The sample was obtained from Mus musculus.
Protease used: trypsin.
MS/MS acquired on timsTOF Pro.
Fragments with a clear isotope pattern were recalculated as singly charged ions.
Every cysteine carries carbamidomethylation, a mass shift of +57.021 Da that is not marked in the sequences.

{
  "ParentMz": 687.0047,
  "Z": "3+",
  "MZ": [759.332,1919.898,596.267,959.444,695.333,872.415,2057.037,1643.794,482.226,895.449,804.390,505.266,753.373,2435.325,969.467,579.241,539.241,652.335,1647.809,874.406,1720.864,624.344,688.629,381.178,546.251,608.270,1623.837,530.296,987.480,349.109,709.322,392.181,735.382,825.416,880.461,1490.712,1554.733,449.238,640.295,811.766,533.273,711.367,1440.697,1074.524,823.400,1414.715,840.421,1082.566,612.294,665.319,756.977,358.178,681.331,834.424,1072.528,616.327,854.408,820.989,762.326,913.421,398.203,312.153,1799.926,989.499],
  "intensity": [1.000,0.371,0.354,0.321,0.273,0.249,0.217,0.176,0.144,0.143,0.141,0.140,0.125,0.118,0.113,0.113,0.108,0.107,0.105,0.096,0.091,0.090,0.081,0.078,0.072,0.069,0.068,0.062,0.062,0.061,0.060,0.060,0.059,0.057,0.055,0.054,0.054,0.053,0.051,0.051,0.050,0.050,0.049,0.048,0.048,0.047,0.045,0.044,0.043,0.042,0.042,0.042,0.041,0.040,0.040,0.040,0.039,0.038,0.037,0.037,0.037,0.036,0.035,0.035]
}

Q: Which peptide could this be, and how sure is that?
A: YLDLFTSFISLYNTSM[Oxidation]K (very high, 99%)

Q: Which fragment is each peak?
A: 381.178 [y3], 392.181 [b3], 449.238 [LFTS internal], 482.226 [y4], 505.266 [b4], 579.241 [y5-NH3], 596.267 [y5], 652.335 [b5], 681.331 [precursor-NH3+++], 695.333 [y12-H2O++], 735.382 [b6-H2O], 753.373 [b6], 759.332 [y6], 825.416 [y14-H2O++], 834.424 [y14++], 840.421 [b7], 854.408 [y7-H2O], 872.415 [y7], 895.449 [y8-CH4SO], 959.444 [y8], 969.467 [b8-H2O], 987.480 [b8], 1072.528 [y9], 1082.566 [b9-H2O], 1554.733 [y13]